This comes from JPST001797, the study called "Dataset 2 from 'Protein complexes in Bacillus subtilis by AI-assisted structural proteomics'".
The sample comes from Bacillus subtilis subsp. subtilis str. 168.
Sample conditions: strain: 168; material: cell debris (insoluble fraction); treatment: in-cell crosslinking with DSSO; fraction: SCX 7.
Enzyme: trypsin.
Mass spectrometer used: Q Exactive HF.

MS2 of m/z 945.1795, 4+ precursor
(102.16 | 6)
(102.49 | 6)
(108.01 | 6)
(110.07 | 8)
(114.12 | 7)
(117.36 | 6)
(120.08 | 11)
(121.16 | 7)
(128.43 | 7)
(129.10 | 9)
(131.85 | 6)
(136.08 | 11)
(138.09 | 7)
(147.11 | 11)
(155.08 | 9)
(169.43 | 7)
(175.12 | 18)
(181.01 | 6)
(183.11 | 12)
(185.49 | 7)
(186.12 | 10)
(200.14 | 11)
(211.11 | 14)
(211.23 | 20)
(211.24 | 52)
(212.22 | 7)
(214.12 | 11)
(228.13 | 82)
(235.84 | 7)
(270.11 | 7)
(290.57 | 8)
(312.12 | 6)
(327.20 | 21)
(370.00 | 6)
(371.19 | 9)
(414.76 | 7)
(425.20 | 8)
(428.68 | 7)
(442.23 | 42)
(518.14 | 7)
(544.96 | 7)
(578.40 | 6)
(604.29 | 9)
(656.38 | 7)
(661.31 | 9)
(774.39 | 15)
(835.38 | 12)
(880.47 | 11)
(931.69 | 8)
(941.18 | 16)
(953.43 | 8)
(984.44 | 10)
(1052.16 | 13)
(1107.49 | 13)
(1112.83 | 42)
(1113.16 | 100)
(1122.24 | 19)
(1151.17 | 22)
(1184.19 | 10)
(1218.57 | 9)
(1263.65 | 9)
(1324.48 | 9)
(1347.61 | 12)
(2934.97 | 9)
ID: INVDPGTMSPYQHGEVFVTDDGAETDLDLGHYER (0.90)
Modified residues: none | Elemental formula: C163H241N43O59S | Precursor error: -0.3 ppm | Matched intensity: 56% | Taxon: Bacillus subtilis | Measured neutral mass: 3776.689 Da | Cleavage: one end was not made by the enzyme | Stretches of unproven order: I1-N2, P5-F17, V18-A23, T25-D28, H31-E33
Annotation:
mz,ion
1113.16,y_30+++ M+1
228.13,b_2
442.23,b_4
1112.83,y_30+++
1151.17,y_31+++
327.20,b_3
175.12,y_1
774.39,y_6
211.11,b_2-NH3
1347.61,y_11
120.08,Imm-F
214.12,internal-NV
200.14,a_2
136.08,Imm-Y
186.12,internal-NV-CO
1184.19,y_32+++
661.31,y_5
604.29,y_4
1218.57,y_10
155.08,internal-PG
425.20,b_4-NH3
110.07,Imm-H
953.43,y_17++
270.11,internal-DPG